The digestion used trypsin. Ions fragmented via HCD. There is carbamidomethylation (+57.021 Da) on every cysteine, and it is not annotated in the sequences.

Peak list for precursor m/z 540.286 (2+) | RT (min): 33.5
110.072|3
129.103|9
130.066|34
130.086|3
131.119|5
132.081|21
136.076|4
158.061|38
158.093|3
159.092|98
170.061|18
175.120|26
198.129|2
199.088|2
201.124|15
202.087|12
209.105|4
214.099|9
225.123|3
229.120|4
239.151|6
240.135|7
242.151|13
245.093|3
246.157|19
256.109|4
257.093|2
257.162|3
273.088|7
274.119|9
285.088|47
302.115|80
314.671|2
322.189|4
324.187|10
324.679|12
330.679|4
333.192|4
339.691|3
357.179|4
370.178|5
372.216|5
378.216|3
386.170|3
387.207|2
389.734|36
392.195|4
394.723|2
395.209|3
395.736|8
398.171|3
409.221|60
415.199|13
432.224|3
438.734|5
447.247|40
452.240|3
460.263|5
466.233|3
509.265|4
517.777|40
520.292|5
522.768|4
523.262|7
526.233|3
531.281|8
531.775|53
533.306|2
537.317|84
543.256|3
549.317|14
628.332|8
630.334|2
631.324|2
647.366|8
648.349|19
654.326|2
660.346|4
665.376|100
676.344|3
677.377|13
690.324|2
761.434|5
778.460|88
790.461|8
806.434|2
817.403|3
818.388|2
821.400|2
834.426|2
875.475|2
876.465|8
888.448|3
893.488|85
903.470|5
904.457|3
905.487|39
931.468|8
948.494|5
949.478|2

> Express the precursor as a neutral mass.
1078.557 Da = 2 × (m/z − 1.00728).

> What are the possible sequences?
1. WDIQKYAR (prob. 99%)

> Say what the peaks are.
  136.076 imm(Y)
  158.093 y1-NH3
  159.092 imm(W)
  175.120 y1
  201.124 int(DI-CO)
  229.120 int(DI)
  242.151 int(IQ)
  246.157 y2
  257.162 int(QK)
  274.119 a2
  302.115 b2
  324.679 y5-NH3^2+
  333.192 y5^2+
  357.179 int(DIQ)
  387.207 a3
  389.734 y6^2+
  392.195 y3-NH3
  409.221 y3
  415.199 b3
  438.734 y7-NH3^2+
  447.247 y7^2+
  520.292 y4-NH3
  526.233 b4-NH3
  531.281 p-H2O^2+
  531.775 p-NH3^2+
  533.306 int(IQKY)
  537.317 y4
  543.256 b4
  648.349 y5-NH3
  654.326 b5-NH3
  665.376 y5
  761.434 y6-NH3
  778.460 y6
  834.426 b6
  875.475 y7-H2O
  876.465 y7-NH3
  893.488 y7